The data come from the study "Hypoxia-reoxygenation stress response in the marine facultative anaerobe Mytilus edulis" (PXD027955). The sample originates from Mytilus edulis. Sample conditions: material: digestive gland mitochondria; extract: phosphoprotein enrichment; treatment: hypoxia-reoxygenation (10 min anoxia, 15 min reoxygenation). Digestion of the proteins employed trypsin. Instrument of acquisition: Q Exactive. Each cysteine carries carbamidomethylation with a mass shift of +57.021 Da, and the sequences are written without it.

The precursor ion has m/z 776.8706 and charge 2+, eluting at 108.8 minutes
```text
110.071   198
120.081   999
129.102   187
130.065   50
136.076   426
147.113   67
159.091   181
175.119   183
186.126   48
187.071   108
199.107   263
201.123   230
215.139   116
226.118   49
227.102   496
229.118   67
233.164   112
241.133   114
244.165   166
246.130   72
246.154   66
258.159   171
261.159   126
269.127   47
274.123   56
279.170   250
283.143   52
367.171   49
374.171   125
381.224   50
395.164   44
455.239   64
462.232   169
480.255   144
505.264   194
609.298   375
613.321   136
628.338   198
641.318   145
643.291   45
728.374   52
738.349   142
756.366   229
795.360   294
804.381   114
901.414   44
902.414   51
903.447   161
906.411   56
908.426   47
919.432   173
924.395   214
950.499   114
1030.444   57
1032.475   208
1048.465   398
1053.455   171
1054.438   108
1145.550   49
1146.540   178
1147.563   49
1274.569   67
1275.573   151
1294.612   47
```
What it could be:
#1 LTGHAEFYEPEFL (99%)
Modifications: none; Backbone bonds with an ion: 7 of 12; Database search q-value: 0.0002; From protein: Galectin domain-containing protein (MEDL_66897, A0A8S3VNS3); Protein positions: 576-588; Species: Mytilus edulis; Order not shown by the fragments: L1-T2, G3-A5, P10-E11, F12-L13
Peak labels: 110.071 is immonium H; 120.081 is immonium F; 136.076 is immonium Y; 199.107 is EP-28 internal; 215.139 is b2; 227.102 is EP internal; 244.165 is a3; 261.159 is y2-18; 279.170 is y2; 367.171 is TGHA internal; 374.171 is PEF internal; 395.164 is GHAE internal; 480.255 is b5; 505.264 is y4; 609.298 is b6; 728.374 is a7; 738.349 is b7-18; 756.366 is b7; 901.414 is b8-18; 902.414 is b8-18 iso1; 919.432 is b8; 1048.465 is b9; 1274.569 is b11